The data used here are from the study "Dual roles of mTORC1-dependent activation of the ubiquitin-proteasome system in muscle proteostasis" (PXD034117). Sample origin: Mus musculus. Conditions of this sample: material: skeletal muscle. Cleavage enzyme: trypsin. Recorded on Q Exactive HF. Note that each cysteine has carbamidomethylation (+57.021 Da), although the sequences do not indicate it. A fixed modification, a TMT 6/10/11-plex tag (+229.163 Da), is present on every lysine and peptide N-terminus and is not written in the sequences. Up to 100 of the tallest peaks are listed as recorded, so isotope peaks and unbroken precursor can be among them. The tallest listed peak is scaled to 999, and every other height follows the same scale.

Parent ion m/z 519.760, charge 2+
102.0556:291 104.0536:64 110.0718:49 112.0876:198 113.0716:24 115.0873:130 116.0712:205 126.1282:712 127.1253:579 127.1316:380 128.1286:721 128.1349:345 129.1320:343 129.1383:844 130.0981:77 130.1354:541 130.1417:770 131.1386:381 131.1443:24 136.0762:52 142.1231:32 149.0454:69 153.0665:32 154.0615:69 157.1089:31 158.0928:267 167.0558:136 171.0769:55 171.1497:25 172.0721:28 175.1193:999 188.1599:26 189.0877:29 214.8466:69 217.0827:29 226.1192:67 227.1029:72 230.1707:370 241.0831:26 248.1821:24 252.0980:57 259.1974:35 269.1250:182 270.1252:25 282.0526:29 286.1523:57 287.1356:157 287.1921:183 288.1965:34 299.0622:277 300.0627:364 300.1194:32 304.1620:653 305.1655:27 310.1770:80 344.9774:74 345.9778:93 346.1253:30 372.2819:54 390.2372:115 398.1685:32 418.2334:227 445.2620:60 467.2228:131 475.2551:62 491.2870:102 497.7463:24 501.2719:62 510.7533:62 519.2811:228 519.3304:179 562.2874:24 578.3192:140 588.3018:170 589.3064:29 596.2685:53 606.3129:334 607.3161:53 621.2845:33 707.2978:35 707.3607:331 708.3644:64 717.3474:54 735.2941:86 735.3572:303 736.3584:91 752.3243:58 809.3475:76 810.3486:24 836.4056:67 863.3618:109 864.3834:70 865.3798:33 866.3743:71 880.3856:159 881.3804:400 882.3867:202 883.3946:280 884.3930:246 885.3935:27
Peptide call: GMTSEER, 0.99
Chemical formula: C38[13C]4H72N11[15N]O16S | Calculated monoisotopic mass: 1037.5014 Da | Explained intensity: 69% | Backbone bonds with an ion: 5 of 6 | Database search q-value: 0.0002 | Protein's organism: Mus musculus | Neutral mass: 1037.505 Da | Residues the ladder does not order: T3-S4
Ion assignments: E immonium 102.0556 | M immonium 104.0536 | R-NH3 immonium 112.0876 | reporter 126.1282 | reporter 127.1253 | reporter 127.1316 | reporter 128.1286 | reporter 128.1349 | reporter 129.1320 | reporter 129.1383 | reporter 130.1354 | reporter 130.1417 | reporter 131.1386 | reporter 131.1443 | y1-H2O 157.1089 | y1-NH3 158.0928 | internal-TS-H2O 171.0769 | y1 175.1193 | internal-TS 189.0877 | internal-SE 217.0827 | tag ion 230.1707 | a1 259.1974 | y2-H2O 286.1523 | y2-NH3 287.1356 | b1 287.1921 | b1 isotope 288.1965 | y2 304.1620 | y2 isotope 305.1655 | internal-SEE 346.1253 | a2 390.2372 | b2 418.2334 | a3 491.2870 | b3-H2O 501.2719 | p-H2O++ 510.7533 | a4 578.3192 | b4-H2O 588.3018 | b4-H2O isotope 589.3064 | b4 606.3129 | b4 isotope 607.3161 | y5 621.2845 | a5 707.3607 | a5 isotope 708.3644 | b5-H2O 717.3474 | y6-NH3 735.2941 | b5 735.3572 | b5 isotope 736.3584 | y6 752.3243